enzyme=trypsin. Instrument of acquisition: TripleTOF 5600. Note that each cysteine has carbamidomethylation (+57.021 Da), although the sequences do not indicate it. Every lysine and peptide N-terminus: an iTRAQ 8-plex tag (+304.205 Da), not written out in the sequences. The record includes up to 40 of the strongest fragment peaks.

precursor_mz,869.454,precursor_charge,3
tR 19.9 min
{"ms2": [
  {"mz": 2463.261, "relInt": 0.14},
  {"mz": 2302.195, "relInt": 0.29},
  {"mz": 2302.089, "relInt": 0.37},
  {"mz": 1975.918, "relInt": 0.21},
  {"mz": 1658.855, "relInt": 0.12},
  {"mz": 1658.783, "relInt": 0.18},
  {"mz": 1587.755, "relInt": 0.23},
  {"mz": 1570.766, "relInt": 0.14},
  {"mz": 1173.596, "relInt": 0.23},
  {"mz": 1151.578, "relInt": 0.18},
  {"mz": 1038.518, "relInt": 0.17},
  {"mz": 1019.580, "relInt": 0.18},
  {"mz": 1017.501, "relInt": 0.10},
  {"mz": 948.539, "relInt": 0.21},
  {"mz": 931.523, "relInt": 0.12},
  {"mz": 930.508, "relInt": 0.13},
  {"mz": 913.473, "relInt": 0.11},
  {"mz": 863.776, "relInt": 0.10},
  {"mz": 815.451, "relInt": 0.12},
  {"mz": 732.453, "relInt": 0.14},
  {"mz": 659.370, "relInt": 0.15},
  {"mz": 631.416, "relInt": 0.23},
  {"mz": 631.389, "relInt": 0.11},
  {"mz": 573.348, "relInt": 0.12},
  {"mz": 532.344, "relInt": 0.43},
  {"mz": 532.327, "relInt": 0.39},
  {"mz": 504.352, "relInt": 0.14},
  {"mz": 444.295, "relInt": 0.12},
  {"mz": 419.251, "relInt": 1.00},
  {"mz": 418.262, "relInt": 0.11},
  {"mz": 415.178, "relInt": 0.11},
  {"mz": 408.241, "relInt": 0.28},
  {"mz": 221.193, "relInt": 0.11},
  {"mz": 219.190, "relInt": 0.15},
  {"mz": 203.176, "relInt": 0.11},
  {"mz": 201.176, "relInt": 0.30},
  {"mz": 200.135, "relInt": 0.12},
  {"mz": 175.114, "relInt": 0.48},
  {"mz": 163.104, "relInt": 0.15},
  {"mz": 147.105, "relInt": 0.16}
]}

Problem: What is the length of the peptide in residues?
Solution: Number of residues: 20.

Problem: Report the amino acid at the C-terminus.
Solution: Residue: arginine (R).

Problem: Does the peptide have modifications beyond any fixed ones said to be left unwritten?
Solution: No reportable modification.

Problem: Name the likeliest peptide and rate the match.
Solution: NIVTSEAPTTDNEDLEELRR (confidence 99%)

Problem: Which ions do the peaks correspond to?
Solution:
444.295 → y3
573.348 → y4
408.241 → y6++
930.508 → y7
1173.596 → y9
1587.755 → y13
1658.783 → y14
1975.918 → y17
419.251 → b1
532.344 → b2
631.416 → b3
732.453 → b4
948.539 → b6
1019.580 → b7
913.473 → y7-NH3
504.352 → a2
863.776 → prec-NH3+++

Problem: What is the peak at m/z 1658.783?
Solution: The peak at m/z 1658.783 is y14: the last 14 residues (APTTDNEDLEELRR), charge 1+.